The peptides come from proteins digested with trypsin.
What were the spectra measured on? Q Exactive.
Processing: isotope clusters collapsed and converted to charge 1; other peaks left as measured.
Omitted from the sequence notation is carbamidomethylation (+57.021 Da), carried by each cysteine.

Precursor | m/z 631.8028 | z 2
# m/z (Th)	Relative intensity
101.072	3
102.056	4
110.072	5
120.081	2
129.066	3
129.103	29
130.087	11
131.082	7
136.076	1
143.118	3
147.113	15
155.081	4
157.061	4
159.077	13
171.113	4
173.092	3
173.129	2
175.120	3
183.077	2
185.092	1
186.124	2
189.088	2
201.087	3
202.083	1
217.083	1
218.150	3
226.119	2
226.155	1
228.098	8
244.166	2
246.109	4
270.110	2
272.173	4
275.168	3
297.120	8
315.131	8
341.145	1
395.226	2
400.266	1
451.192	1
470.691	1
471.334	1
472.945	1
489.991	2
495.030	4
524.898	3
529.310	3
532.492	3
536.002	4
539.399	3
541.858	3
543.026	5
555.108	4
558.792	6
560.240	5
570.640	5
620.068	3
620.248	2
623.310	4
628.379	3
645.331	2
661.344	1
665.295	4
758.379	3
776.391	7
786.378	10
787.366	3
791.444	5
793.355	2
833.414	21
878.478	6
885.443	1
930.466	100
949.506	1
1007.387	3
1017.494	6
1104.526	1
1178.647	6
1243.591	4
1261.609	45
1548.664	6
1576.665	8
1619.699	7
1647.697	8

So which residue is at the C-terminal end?
Arginine, symbol R.

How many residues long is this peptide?
The peptide has 13 residues.

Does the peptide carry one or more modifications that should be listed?
No, none.

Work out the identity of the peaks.
y1 = 175.120; y7 = 776.391; y8 = 833.414; y9 = 930.466; y10 = 1017.494; y11 = 1104.526; b2 = 159.077; b3 = 246.109; y7-H2O = 758.379; b3-H2O = 228.098; b4-H2O = 315.131; a2 = 131.082; int PGGE = 341.145; Imm-E = 102.056

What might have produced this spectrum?
SASSPGGESNITR 99%